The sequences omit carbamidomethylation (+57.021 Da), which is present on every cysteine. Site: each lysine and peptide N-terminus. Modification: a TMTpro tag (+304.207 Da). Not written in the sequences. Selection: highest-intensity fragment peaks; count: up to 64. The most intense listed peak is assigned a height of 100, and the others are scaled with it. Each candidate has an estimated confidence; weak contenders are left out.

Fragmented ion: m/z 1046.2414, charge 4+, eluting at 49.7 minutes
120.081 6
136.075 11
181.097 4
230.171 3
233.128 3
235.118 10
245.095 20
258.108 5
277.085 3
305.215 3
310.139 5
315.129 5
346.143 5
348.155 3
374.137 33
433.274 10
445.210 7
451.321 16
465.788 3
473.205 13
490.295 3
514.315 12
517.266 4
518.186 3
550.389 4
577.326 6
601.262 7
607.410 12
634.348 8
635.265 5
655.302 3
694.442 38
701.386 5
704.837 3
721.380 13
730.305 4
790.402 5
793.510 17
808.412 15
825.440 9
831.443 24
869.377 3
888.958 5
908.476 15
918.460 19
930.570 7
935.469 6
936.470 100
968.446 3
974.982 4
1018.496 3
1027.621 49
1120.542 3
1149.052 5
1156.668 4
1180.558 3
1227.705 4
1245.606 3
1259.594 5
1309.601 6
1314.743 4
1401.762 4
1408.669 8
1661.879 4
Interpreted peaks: y1 +K 451.321 | y2 +V 550.389 | y3 +G 607.410 | y4 +S 694.442 | y5 +V 793.510 | y6 +H 930.570 | y6(2+) 465.788 | y7 +P 1027.621 | y7(2+) 514.315 | y8 +E 1156.668 | y9 +A 1227.705 | y10 +S 1314.743 | y11 +S 1401.762 | y11(2+) 701.386 | y13 +PY 1661.879 | y13(2+) 831.443 | y14(2+) +D 888.958 | y16(2+) +GD 974.982 | y17(2+) +S 1018.496 | y19(2+) +FG 1120.542 | y20(2+) +G 1149.052 | b1 +Q 433.274 | b2 +G 490.295 | b3 +S 577.326 | b4 +G 634.348 | b5 +S 721.380 | b6 +S 808.412 | b7 +Q 936.470 | b9 +PM[Oxidation] 1180.558 | b10 +E 1309.601 | b11 +V 1408.669 | b6-H2O 790.402 | b7-H2O 918.460 | b10-CH4SO 1245.606 | a7 908.476 | internal PH 235.118 | internal PM[Oxidation] 245.095 | internal QE 258.108 | internal M[Oxidation]E 277.085 | internal QEG 315.129 | internal PYS 348.155 | internal PM[Oxidation]E 374.137 | internal PM[Oxidation]EV 473.205 | internal PM[Oxidation]EVQ 601.262 | internal PYSSAE 635.265 | internal PM[Oxidation]EVQE 730.305 | imm F 120.081 | imm Y 136.075 | tag ion 305.215
Proposed peptides:
1) QGSGSSQPM[Oxidation]EVQEGYGFGSGDDPYSSAEPHVSGVK (very high)
PTMs: oxidation on M9
Chemical formula: C166[13C]14H271N43[15N]4O65S
Matched intensity: 90%
Bonds covered: 27 of 34
Source protein: Transcription intermediary factor 1-beta (TRIM28, Q13263)
Precursor neutral mass: 4180.936 Da

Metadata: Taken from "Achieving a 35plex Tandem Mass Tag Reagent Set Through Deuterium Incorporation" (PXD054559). The biological source of the sample is Homo sapiens. Experimental condition: material: cells. Cleaved with trypsin. Fragmentation was carried out by HCD.